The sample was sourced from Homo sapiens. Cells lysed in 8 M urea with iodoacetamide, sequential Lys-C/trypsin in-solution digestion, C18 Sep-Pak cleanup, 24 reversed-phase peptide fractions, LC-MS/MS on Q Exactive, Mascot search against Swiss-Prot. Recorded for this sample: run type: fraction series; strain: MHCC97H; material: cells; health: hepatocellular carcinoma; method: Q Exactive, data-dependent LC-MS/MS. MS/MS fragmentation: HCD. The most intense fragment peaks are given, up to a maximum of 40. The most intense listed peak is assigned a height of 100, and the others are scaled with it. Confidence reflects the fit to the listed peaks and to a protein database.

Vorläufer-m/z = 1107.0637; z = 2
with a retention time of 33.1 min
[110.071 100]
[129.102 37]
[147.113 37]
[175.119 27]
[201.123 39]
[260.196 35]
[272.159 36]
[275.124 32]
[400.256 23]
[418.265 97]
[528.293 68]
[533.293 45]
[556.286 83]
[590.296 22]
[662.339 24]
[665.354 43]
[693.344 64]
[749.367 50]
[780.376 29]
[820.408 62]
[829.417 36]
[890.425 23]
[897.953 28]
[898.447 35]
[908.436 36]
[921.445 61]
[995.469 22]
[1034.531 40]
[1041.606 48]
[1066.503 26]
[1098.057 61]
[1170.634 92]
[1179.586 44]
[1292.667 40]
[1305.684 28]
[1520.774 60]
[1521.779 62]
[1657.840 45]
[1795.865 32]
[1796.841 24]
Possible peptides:
1) SLAFHHSQSALLTASEDGTLK (prob. 99%)
PTMs: none | Precursor error: +0.2 ppm | Share of listed intensity explained: 89% | Bonds covered: 18 of 20 | Species: Homo sapiens | Measured neutral mass: 2212.113 Da
Peaks accounted for:
mz,ion
147.11,y1
260.20,y2
418.27,y4
533.29,y5
662.34,y6
749.37,y7
820.41,y8
921.45,y9
1034.53,y10
1305.68,y13
1520.77,y15
1657.84,y16
829.42,y16 2+
897.95,y17 2+
201.12,b2
272.16,b3
556.29,b5
693.34,b6
780.38,b7
908.44,b8
995.47,b9
1066.50,b10
1179.59,b11
590.30,b11 2+
1292.67,b12
1795.87,b17
129.10,y1-H2O
400.26,y4-H2O
890.43,b8-H2O
528.29,a5
665.35,a6
1098.06,precursor-H2O 2+
275.12,internal-HH
110.07,immonium H
898.45,y17 2+ 13C
1521.78,y15 13C